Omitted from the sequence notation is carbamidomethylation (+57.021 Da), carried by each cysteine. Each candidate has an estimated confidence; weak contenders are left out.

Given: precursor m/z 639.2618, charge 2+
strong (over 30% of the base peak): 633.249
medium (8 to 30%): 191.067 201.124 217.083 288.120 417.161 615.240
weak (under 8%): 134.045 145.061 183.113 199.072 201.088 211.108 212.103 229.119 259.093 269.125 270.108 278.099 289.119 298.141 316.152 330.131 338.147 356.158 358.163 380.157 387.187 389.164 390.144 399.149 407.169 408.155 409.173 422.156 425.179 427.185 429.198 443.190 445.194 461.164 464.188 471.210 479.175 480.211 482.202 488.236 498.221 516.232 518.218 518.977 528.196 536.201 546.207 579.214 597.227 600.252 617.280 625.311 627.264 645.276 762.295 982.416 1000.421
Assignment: EVSEAEPGGGSSGD 99%
Mass error: +2.8 ppm | Cleavages seen: 11 of 13 | Source protein: Eukaryotic peptide chain release factor GTP-binding subunit ERF3B (GSPT2, Q8IYD1) | Measured neutral mass: 1276.509 Da | Stretches of unproven order: E1-V2, G10-S11
Assigned peaks: 134.045 -> y1 | 145.061 -> int GS | 191.067 -> y2 | 199.072 -> int SE-H2O | 201.088 -> int EA | 201.124 -> a2 | 211.108 -> b2-H2O | 212.103 -> int PGG | 217.083 -> int SE | 229.119 -> b2 | 269.125 -> int PGGG | 270.108 -> int SEA-H2O | 278.099 -> y3 | 288.120 -> int SEA | 298.141 -> b3-H2O | 316.152 -> b3 | 330.131 -> int EAE | 356.158 -> int PGGGS | 387.187 -> int VSEA | 417.161 -> int SEAE | 422.156 -> y5 | 427.185 -> b4-H2O | 443.190 -> int PGGGSS | 445.194 -> b4 | 461.164 -> y6-H2O | 479.175 -> y6 | 488.236 -> a5 | 498.221 -> b5-H2O | 516.232 -> b5 | 536.201 -> y7 | 615.240 -> y8-H2O | 617.280 -> a6 | 627.264 -> b6-H2O | 633.249 -> y8 | 645.276 -> b6 | 762.295 -> y9 | 982.416 -> b11-H2O | 1000.421 -> b11

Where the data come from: Sample source (organism): Homo sapiens. The experiment used HCD for fragmentation.